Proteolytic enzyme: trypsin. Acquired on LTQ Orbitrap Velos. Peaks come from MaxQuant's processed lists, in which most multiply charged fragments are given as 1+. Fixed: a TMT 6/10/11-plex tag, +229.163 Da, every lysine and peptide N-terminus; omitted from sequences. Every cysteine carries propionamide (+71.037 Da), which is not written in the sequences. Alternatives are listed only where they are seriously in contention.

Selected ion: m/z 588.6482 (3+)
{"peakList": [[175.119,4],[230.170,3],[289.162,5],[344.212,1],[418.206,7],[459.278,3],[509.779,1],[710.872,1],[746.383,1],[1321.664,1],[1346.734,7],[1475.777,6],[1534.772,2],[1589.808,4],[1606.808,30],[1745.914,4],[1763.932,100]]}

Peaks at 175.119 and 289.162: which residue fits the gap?
Measured gap 114.043 versus residue mass 114.043: a match to asparagine (N).

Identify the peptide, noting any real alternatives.
NVSSEQKDENR [secure, 99%]

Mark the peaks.
y1	175.12
y2	289.16
y3	418.21
y6 2+	509.78
y9	1321.66
y10 2+	710.87
b1	344.21
b5	746.38
b8	1346.73
b9	1475.78
b10	1589.81
p	1763.93
cleaved tag	230.17

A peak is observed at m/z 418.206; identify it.
Peak m/z 418.206 -> y3: the last 3 residues (ENR), charge 1+.

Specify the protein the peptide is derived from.
MAP/microtubule affinity-regulating kinase 3 (Mark3, Q03141), residues 641 to 651.

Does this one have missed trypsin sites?
1, after K7.